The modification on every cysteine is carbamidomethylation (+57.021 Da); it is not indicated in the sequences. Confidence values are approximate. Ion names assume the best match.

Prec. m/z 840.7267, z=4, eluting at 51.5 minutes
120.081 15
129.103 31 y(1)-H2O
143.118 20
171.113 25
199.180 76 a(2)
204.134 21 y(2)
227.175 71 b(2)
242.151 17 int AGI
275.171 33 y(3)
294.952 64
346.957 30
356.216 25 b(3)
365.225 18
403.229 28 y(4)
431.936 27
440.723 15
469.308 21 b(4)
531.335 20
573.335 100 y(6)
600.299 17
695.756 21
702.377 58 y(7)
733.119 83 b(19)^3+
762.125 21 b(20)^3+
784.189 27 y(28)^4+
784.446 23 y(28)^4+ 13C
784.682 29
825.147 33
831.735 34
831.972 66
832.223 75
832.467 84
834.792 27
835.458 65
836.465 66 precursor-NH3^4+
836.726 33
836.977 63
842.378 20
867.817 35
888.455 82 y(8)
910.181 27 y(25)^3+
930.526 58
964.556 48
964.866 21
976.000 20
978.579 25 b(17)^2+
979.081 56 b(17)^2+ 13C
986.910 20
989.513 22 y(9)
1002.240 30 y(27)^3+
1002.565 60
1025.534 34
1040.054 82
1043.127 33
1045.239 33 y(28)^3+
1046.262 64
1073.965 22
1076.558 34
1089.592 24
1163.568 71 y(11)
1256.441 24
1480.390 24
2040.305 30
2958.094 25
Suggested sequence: LIELYKEAGISKDRILIKLSSTWEGIQAGK
Probability: 0.90
Modifications: none | Calculated mass: 3358.8864 Da | Matched intensity: 42% | Bonds covered: 14 of 29 | Source protein: Transaldolase (TALDO1, P37837) | Residues: 125-154

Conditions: Species: Homo sapiens. The enzyme used for digestion was trypsin. Note that fragmentation was by HCD.